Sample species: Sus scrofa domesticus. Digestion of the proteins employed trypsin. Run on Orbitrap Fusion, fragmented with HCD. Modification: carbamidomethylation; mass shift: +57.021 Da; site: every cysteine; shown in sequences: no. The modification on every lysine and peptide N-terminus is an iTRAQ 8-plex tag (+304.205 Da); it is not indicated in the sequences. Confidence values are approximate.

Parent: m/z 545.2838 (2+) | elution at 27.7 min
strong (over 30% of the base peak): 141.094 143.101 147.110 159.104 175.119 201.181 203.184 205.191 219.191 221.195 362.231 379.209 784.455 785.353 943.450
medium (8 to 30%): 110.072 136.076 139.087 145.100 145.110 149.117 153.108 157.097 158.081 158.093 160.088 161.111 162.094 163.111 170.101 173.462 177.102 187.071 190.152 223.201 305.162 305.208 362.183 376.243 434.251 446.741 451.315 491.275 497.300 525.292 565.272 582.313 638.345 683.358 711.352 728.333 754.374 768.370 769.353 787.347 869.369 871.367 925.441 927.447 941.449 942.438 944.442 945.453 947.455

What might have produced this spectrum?
1. GYGEGFR, 98%

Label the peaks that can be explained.
175.12 y1; 379.21 y3; 565.27 y5; 728.33 y6; 362.23 b1; 525.29 b2; 582.31 b3; 711.35 b4; 768.37 b5; 158.09 y1-NH3; 305.16 y2-NH3; 362.18 y3-NH3; 497.30 a2; 683.36 a4; 136.08 imm(Y); 305.21 whole tag

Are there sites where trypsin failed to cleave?
Zero missed sites.

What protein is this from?
Small COPII coat GTPase SAR1A (SAR1A, Q52NJ3), residues 185 to 191 (not unique: other genes encoding it, 1).